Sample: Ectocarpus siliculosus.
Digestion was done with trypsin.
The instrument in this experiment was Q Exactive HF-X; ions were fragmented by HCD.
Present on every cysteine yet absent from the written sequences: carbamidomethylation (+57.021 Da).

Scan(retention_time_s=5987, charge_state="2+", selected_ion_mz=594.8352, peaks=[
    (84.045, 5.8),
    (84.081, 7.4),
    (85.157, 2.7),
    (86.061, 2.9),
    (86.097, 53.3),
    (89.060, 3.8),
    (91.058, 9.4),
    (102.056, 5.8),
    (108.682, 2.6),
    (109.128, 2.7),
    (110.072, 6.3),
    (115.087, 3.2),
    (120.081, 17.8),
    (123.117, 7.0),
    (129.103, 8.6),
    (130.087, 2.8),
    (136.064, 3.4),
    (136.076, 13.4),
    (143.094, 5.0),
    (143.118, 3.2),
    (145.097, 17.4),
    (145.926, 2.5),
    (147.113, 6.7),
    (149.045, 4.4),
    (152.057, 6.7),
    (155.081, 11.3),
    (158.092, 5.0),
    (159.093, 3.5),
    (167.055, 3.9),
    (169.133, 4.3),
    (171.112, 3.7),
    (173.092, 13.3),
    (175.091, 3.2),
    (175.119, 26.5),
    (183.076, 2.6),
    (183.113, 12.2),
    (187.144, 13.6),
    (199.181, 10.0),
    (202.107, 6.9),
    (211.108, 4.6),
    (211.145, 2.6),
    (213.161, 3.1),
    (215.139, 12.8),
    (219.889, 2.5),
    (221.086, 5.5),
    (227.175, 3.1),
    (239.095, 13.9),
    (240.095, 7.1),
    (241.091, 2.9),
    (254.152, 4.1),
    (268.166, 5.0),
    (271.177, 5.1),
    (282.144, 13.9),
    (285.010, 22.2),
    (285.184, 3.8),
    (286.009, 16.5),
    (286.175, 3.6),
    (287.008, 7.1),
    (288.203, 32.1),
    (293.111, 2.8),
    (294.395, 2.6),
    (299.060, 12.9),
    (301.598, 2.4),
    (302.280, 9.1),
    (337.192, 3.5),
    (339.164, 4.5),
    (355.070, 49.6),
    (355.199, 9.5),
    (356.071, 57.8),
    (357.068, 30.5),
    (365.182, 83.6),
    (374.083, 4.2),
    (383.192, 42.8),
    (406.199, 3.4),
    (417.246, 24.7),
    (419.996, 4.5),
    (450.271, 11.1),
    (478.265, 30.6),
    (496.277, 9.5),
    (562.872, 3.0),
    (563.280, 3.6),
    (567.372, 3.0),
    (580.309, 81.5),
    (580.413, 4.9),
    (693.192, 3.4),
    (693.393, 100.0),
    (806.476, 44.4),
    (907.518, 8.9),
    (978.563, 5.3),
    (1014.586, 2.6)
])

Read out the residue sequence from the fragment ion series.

The 2+ precursor ion, m/z 594.8352, has neutral mass 1187.656 Da.

y series, read from the C-terminus, starting from water plus a proton (19.018):
y1 175.119: +156.101 = R
y2 288.203: +113.084 = L/I
y3 417.246: +129.043 = E
y4 580.309: +163.063 = Y
y5 693.393: +113.084 = L/I
y6 806.476: +113.083 = L/I
y7 907.518: +101.042 = T
y8 978.563: +71.045 = A
Subtract the last y ion from the whole peptide (MH+): 210.10 = an unresolved gap

b ladder, starting at 1.007 for a proton, read from the N-terminus:
b? 211.108: +210.101 = an unresolved gap
b? 282.144: +71.036 = A
b? 383.192: +101.048 = T
b? 496.277: +113.085 = L/I

Putting the steps together: <210.101>ATLLYELR. This is not a full sequence. L is written for L/I.

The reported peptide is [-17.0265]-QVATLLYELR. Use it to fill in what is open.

210.101 = [-17.0265]-QV (calculated 210.100)
Its calculated mass is 1187.655 Da, and the precursor gives 1187.656.

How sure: very strong
What each peak is: 84.045 (a1), 86.097 (L/I immonium), 102.056 (E immonium), 136.076 (Y immonium), 143.118 (internal VA-CO), 145.097 (internal AT-CO), 155.081 (internal AT-H2O), 158.092 (y1-NH3), 171.112 (internal VA), 173.092 (internal AT), 175.119 (y1), 183.113 (a2), 187.144 (internal TL-CO), 199.181 (internal LL-CO), 211.108 (b2), 215.139 (internal TL), 227.175 (internal LL), 254.152 (a3), 268.166 (internal ATL-H2O), 271.177 (y2-NH3), 282.144 (b3), 286.175 (internal ATL), 288.203 (y2), 293.111 (internal YE), 355.199 (a4), 365.182 (b4-H2O), 383.192 (b4), 406.199 (internal LYE), 417.246 (y3), 478.265 (b5-H2O), 496.277 (b5), 563.280 (y4-NH3), 580.309 (y4), 693.393 (y5), 806.476 (y6), 907.518 (y7), 978.563 (y8)